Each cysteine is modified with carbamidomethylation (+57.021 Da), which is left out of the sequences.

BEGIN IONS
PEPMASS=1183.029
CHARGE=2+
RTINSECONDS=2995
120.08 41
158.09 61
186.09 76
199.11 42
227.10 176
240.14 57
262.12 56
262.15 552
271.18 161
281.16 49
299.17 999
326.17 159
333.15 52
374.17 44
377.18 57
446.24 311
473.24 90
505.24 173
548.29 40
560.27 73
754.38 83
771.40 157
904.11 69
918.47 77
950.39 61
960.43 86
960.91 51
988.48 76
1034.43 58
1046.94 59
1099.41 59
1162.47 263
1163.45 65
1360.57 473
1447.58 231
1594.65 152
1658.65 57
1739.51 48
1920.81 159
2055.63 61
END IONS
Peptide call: NALFPEVFSPTPDENSDQN(deam)SR (confidence 99%)
Modifications: deamidation on N19; Elemental formula: C101H149N27O39; Source protein: Mitotic interactor and substrate of PLK1 (MISP, Q8IVT2); Location: 567-587; Species: Homo sapiens
Peak labels:
| m/z | ion |
|---|---|
| 262.15 | y2 |
| 377.18 | y3 |
| 505.24 | y4 |
| 950.39 | y8 |
| 1162.47 | y10 |
| 1360.57 | y12 |
| 1447.58 | y13 |
| 1594.65 | y14 |
| 960.43 | y17^2 |
| 186.09 | b2 |
| 299.17 | b3 |
| 446.24 | b4 |
| 771.40 | b7 |
| 918.47 | b8 |
| 281.16 | b3-H2O |
| 754.38 | b7-NH3 |
| 988.48 | b9-NH3 |
| 158.09 | a2 |
| 271.18 | a3 |
| 199.11 | PT internal |
| 227.10 | PE internal |
| 326.17 | PEV internal |
| 374.17 | FPE internal |
| 473.24 | FPEV internal |
| 560.27 | PEVFS internal |
| 120.08 | Imm-F |

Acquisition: Organism: Homo sapiens. Protease used: trypsin. Fragmented using HCD.